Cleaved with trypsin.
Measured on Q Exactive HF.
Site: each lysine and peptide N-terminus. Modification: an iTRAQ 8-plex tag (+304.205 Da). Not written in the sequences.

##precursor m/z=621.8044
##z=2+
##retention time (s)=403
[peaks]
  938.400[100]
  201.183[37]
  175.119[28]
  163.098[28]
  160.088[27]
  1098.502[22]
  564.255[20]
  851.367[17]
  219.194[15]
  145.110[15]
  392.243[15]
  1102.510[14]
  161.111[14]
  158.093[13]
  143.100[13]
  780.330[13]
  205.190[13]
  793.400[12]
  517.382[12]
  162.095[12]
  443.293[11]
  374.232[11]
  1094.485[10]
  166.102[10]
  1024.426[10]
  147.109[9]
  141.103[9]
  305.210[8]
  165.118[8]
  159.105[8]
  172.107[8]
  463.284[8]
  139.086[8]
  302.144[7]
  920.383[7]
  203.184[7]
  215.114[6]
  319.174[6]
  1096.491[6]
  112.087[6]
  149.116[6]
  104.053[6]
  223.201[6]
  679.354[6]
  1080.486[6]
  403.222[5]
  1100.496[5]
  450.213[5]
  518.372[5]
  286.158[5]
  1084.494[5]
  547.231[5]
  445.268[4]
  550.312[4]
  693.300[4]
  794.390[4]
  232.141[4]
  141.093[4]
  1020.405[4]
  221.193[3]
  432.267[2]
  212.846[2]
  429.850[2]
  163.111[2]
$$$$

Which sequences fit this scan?
#1 SASENMSGR	0.99

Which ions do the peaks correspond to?
104.053: immonium M, 112.087: immonium R-NH3, 158.093: y_1-NH3, 175.119: y_1, 215.114: y_2-NH3, 232.141: y_2, 302.144: y_3-NH3, 305.210: whole tag, 319.174: y_3, 392.243: b_1, 445.268: b_2-H2O, 450.213: y_4, 463.284: b_2, 547.231: y_5-NH3, 550.312: b_3, 564.255: y_5, 679.354: b_4, 693.300: y_6, 780.330: y_7, 793.400: b_5, 851.367: y_8

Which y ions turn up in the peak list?
y1, y2, y3, y4, y5, y6, y7 and y8.

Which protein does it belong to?
Mitochondrial fission factor (A0A3Q1F1Q8), residues 144 to 152; number of other genes with the same peptide: 1.

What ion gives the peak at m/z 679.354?
The peak at m/z 679.354 is b_4: the first 4 residues (SASE), charge 1+.

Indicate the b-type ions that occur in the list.
b1, b2, b3, b4 and b5.